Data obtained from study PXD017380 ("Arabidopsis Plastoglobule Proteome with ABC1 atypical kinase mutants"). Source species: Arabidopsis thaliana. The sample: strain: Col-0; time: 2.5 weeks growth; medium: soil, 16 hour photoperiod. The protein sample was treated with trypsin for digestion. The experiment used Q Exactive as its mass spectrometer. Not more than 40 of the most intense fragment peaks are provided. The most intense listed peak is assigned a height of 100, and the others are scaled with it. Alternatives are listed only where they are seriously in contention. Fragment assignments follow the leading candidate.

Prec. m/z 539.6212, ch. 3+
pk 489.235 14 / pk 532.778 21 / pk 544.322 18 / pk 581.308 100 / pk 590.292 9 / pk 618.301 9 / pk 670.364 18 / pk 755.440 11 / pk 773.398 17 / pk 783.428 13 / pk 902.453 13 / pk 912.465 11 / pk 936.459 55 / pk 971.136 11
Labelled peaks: y8++ (532.778), y4 (544.322), y9++ (581.308), y6 (773.398), y7 (936.459)
Matches:
1. LNIDPKYNDQQLR (0.90)
Mods: none
Molecular formula: C70H113N21O23
Intensity explained: 66%
Bond coverage: 5 of 12